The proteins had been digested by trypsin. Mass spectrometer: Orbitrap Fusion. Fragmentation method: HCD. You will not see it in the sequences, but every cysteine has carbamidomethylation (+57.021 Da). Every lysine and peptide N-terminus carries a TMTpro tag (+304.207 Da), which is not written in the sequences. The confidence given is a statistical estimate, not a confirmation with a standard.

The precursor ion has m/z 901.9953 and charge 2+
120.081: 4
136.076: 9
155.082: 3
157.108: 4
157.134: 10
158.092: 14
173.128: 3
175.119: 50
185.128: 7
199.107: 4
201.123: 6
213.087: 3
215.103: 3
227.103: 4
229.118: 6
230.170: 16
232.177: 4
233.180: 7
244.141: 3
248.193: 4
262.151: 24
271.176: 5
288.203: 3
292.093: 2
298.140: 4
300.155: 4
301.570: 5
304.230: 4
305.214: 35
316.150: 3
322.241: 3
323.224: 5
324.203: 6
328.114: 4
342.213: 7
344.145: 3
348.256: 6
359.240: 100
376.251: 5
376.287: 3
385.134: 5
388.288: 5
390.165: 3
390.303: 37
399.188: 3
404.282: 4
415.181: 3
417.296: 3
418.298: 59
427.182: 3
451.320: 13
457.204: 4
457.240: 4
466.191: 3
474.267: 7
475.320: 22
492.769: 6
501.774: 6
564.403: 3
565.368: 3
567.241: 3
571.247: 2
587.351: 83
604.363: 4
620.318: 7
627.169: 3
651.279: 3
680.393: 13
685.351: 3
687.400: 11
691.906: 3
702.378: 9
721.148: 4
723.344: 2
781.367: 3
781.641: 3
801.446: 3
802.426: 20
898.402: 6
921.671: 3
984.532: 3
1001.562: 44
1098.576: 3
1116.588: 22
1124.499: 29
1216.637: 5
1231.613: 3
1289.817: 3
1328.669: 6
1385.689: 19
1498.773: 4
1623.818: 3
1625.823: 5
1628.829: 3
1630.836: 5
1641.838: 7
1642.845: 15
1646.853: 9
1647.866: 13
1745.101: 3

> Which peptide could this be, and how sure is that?
1. LGPDDVTVDIDAIR: 99%

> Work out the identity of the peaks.
- y3, 359.240
- y5, 587.351
- b1, 418.298
- y1, 175.119
- y9, 1001.562
- a1, 390.303
- intact tag, 305.214
- y10, 1116.588
- b2, 475.320
- b5, 802.426
- y13, 1385.689
- y1-NH3, 158.092
- b4, 687.400
- int. AI-CO, 157.134
- y6, 702.378
- y4, 474.267
- int. AI, 185.128
- y3-NH3, 342.213
- y9-NH3^2, 492.769
- int. DI, 229.118
- int. VT, 201.123
- y12, 1328.669
- b9, 1216.637
- y2-NH3, 271.176
- int. GPDD, 385.134
- y4-NH3, 457.240
- int. DVT-H2O, 298.140
- int. IDA, 300.155
- int. PDD, 328.114
- y1-H2O, 157.108
- y6-NH3, 685.351
- b7-H2O, 984.532
- int. DVT, 316.150
- y2, 288.203
- int. PD, 213.087
- y7, 801.446
- int. PDDV, 427.182
- int. GP, 155.082
- int. DIDA, 415.181
- y11, 1231.613
- y10-H2O, 1098.576
- int. DID, 344.145
- int. VT-CO, 173.128
- int. DV, 215.103

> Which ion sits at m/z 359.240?
The ion observed at m/z 359.240 is y3. It represents the last 3 residues (AIR), charge 1+.

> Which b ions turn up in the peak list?
b1, b2, b4, b5 and b9.

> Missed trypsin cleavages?
None present.

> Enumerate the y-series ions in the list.
y1, y2, y3, y4, y5, y6, y7, y9, y10, y11, y12 and y13.